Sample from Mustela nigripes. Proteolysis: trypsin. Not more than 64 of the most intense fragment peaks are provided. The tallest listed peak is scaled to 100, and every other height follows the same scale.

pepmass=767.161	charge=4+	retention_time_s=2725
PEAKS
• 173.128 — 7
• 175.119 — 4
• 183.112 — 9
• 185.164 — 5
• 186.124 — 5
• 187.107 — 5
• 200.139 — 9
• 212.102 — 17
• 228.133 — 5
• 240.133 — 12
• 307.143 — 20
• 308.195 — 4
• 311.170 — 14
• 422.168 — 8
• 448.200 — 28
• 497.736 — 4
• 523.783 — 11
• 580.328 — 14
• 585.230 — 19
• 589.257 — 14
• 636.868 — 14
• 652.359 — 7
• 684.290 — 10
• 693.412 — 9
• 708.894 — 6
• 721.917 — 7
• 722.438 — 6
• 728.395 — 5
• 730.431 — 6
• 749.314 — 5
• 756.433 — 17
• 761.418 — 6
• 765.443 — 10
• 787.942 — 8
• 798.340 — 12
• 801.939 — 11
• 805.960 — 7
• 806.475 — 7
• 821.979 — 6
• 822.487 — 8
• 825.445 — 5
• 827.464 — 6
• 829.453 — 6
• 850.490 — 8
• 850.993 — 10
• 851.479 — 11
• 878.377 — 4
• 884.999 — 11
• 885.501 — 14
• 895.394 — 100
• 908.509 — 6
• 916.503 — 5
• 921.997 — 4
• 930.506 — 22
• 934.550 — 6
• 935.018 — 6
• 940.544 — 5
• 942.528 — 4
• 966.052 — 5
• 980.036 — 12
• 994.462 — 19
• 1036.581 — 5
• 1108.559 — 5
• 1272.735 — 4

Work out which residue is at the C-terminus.
K, lysine.

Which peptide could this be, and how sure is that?
1. EKPPIYVLPEHILLGC[+57.0215]VIVPNVYDC[+57.0215]K, 0.98

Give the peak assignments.
307.14	y2
422.17	y3
585.23	y4
798.34	y6
895.39	y7
448.20	y7^2
994.46	y8
497.74	y8^2
728.40	b6
827.46	b7
940.54	b8
652.36	b11^2
708.89	b12^2
765.44	b13^2
821.98	b14^2
850.49	b15^2
930.51	b16^2
980.04	b17^2
1036.58	b18^2
878.38	y7-NH3
240.13	b2-H2O
756.43	b13-H2O^2
922.00	b16-NH3^2
212.10	int PN
308.20	int PPI
311.17	int VPN
589.26	int PNVYD
822.49	b14^2 13C
850.99	b15^2 13C

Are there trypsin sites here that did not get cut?
No, none.